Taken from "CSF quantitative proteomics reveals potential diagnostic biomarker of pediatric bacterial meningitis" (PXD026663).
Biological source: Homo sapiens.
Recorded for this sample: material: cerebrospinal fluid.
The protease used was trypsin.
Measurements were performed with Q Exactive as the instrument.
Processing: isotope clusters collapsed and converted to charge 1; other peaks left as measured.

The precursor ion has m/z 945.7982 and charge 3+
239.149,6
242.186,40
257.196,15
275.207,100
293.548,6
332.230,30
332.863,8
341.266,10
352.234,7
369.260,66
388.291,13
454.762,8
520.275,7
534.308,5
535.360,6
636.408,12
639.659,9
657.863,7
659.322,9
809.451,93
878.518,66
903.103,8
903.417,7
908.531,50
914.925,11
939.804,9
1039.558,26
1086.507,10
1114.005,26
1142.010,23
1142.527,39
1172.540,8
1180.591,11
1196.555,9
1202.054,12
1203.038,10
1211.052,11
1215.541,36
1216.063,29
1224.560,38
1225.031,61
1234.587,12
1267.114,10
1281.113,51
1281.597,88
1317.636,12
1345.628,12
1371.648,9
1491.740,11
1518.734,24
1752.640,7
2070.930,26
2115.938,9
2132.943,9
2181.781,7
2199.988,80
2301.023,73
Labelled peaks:
y2: 275.207
y3: 388.291
y4: 535.360
y5: 636.408
y9: 1180.591
y10: 1317.636
y10^2: 659.322
b3: 369.260
b7: 809.451
b8: 908.531
b8^2: 454.762
b9: 1039.558
b9^2: 520.275
b13: 1518.734
b17: 2070.930
b18: 2199.988
b19: 2301.023
b20^2: 1224.560
y2-H2O: 257.196
b3-NH3: 352.234
b19-H2O^2: 1142.010
b20-H2O^2: 1215.541
a3: 341.266
prec-H2O^3: 939.804
LK internal: 242.186
Top candidate: LVRPEVDVMC(+57.02)TAFHDNE(+57.02)ETFLKK
Posterior probability: 20%
Runners-up: LVRPEVDVMC(+57.02)TAFHD(+57.02)NEETFLKK - 20%; LVRPEVDVMC(+57.02)TAFHDNEE(+57.02)TFLKK - 20%; LVRPEVDVMC(+57.02)TAFH(+57.02)DNEETFLKK - 10%
Measured neutral mass: 2834.373 Da